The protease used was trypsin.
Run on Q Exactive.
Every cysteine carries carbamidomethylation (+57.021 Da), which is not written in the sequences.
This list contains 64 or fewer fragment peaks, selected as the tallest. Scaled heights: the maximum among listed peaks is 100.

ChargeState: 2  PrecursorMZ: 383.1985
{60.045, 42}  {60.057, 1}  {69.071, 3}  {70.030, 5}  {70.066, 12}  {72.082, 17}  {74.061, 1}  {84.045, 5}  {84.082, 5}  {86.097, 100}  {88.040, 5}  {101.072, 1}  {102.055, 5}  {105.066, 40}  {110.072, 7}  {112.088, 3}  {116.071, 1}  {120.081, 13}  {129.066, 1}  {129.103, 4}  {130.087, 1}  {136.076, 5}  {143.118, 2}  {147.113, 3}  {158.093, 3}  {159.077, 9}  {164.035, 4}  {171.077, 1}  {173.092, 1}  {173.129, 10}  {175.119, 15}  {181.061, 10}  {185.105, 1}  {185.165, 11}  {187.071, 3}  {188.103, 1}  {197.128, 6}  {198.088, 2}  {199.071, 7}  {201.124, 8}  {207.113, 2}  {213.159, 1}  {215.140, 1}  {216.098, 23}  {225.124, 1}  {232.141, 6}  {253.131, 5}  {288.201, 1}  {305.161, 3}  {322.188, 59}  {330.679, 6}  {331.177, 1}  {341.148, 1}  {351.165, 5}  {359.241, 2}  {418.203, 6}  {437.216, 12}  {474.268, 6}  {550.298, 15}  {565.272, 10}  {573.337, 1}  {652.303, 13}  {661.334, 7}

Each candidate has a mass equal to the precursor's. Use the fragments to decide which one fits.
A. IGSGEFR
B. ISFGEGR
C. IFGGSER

ISFGEGR, option B. The b and y ions that match come to 3 for A, 6 for B and 2 for C.

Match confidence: 95%
Ions assigned: 175.119: y1, 232.141: y2, 418.203: y4, 565.272: y5, 652.303: y6, 201.124: b2, 158.093: y1-NH3, 173.129: a2, 60.045: immonium S, 84.045: immonium E-H2O, 86.097: immonium L/I, 102.055: immonium E, 112.088: immonium R-NH3, 120.081: immonium F